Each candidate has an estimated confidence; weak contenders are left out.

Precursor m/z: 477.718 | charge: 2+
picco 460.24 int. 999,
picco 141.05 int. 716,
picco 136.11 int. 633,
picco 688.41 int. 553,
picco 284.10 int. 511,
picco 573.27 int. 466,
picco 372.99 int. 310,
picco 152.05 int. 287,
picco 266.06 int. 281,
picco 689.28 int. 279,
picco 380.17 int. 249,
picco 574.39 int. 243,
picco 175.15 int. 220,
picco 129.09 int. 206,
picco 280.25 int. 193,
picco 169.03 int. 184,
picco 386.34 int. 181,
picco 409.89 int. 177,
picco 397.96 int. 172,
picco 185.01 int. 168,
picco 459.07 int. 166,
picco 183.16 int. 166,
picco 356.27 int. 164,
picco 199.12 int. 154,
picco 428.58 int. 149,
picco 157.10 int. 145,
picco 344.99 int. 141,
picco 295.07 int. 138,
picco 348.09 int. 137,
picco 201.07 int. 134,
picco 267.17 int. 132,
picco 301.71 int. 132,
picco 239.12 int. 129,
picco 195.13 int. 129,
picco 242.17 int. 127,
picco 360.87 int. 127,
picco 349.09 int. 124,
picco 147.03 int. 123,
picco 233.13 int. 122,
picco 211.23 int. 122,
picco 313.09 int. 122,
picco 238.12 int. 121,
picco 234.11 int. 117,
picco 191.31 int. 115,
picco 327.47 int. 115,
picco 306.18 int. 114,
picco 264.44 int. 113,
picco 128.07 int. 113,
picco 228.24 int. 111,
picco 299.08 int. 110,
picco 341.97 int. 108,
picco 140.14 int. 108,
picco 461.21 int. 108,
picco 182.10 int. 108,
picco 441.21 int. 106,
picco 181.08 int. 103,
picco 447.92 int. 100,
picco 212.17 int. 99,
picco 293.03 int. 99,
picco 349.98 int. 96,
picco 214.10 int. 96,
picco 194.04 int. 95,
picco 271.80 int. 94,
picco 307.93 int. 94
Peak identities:
  175.15 y(1)
  372.99 y(3)
  460.24 y(4)
  573.27 y(5)
  688.41 y(6)
  157.10 y(1)-H2O
  169.03 b(2)-H3PO4
  284.10 b(3)-H3PO4
  140.14 a(1)
  239.12 a(2)
  461.21 y(4) isotope
  689.28 y(6) isotope
Top candidate: S(+79.97)VDISPTR
Probability: 99%
Mods: phosphorylation on S1; Chemical formula: C36H64N11O17P; Theoretical neutral mass: 953.4219 Da; Intensity explained: 32%; From protein: FERM domain-containing protein 4A (Frmd4a, Q8BIE6); Location: 675-682; Neutral mass: 953.421 Da; Residues the ladder does not order: S1-V2, P6-T7

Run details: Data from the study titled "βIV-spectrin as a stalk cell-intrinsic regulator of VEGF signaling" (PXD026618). Sample species: Mus musculus. Conditions of this sample: material: endothelial cells; extract: phosphopeptide enrichment, TiO2. The peptides were measured on Orbitrap Fusion Lumos. MS2 resolution: low (0.5 m/z tolerance).